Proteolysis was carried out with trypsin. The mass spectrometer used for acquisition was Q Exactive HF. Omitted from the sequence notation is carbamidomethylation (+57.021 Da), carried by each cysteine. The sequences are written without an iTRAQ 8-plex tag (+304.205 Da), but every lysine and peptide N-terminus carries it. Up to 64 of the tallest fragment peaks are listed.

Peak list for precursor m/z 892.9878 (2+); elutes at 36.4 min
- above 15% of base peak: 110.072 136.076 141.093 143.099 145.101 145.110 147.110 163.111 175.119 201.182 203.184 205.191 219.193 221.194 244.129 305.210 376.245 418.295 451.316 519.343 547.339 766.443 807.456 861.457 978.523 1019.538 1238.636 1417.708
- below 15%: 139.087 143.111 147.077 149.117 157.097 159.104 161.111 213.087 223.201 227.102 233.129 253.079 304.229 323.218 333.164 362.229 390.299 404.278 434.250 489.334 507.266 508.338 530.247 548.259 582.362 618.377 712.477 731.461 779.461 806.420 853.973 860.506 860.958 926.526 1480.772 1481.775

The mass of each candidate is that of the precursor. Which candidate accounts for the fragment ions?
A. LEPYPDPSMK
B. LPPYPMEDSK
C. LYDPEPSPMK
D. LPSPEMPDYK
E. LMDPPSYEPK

Candidate A. Looking at matched b and y ions, we get 9 for A, 2 for B, 5 for C, 2 for D and 2 for E.

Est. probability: 0.99
Matched peaks: y(4)+ (766.443) | b(2)+ (547.339) | b(1)+ (418.295) | y(1)+ (451.316) | intact tag (305.210) | b(6)+ (1019.538) | y(8)+ (1238.636) | y(6)+ (978.523) | a(2)+ (519.343) | immonium Y (136.076) | b(4)+ (807.456) | a(1)+ (390.299) | a(4)+ (779.461) | y(2)+ (582.362)